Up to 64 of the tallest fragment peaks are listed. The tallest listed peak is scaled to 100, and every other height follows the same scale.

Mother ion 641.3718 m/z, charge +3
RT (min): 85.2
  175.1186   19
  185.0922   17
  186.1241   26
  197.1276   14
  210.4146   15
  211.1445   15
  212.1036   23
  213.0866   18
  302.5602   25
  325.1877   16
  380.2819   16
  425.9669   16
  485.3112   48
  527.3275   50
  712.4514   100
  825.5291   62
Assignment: VPDETVELTLIGKGPVVR (0.90)
Modifications: none
Molecular formula: C86H148N22O27
Share of listed intensity explained: 64%
Precursor neutral mass: 1921.094 Da
Order not shown by the fragments: V1-P2, D3-L10, G12-K13, G14-V17
Fragment annotation:
| m/z | ion |
|---|---|
| 175.1186 | y1 +R |
| 527.3275 | y5 |
| 712.4514 | y7 +GK |
| 825.5291 | y8 +I |
| 197.1276 | b2 +VP |
| 185.0922 | internal PD-CO |
| 186.1241 | internal GK |
| 213.0866 | internal PD |

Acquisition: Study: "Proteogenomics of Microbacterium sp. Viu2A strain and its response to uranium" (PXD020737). Biological source: Microbacterium sp. Recorded for this sample: strain: Viu2A. Enzyme: trypsin. Acquired on Q Exactive HF.